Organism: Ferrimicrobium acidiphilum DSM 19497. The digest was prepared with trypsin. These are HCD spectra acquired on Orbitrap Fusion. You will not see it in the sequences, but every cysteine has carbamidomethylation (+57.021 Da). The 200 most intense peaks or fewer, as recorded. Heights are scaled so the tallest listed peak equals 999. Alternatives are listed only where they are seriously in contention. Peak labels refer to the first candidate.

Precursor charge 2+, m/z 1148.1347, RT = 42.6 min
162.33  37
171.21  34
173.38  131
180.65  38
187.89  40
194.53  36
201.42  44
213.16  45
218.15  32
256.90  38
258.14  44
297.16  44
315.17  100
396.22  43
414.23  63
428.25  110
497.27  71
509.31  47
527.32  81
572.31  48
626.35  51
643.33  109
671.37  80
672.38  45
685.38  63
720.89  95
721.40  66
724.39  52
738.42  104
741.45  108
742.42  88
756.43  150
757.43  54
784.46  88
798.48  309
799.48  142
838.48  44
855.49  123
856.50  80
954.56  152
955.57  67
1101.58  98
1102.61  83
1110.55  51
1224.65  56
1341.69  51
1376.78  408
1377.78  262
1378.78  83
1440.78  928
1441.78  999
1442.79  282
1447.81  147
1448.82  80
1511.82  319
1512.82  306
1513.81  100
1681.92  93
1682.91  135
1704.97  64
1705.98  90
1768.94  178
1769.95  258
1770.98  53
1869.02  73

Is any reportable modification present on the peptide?
Affirmative: oxidation on M14.

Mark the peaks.
b2 at 213.16 | y2 at 218.15 | internal-SAV at 258.14 | internal-VGSA at 315.17 | b5 at 428.25 | b6-18 at 509.31 | b6 at 527.32 | b8 at 671.37 | b8 isotope at 672.38 | y14(2+) at 720.89 | y14(2+) isotope at 721.40 | y7 at 741.45 | b9 at 784.46 | y8 at 798.48 | y8 isotope at 799.48 | b10 at 855.49 | b10 isotope at 856.50 | y10 at 954.56 | y11 at 1101.58 | b14 at 1341.69 | y14-64 at 1376.78 | y14-64 isotope at 1377.78 | y14-64 2nd isotope at 1378.78 | y14 at 1440.78 | y14 isotope at 1441.78 | y14 2nd isotope at 1442.79 | y15-64 at 1447.81 | y15-64 isotope at 1448.82 | y15 at 1511.82 | y15 isotope at 1512.82 | y17 at 1681.92 | y18 at 1768.94 | y18 isotope at 1769.95

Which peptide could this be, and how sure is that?
IVGSAVSGLAPEIM[Oxidation]GVGPIEAIAK (firm, 99%)

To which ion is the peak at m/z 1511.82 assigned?
m/z 1511.82 is identified as y15, representing the last 15 residues (APEIMGVGPIEAIAK), charge 1+.

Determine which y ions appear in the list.
y2, y7, y8, y10, y11, y14, y15, y17 and y18.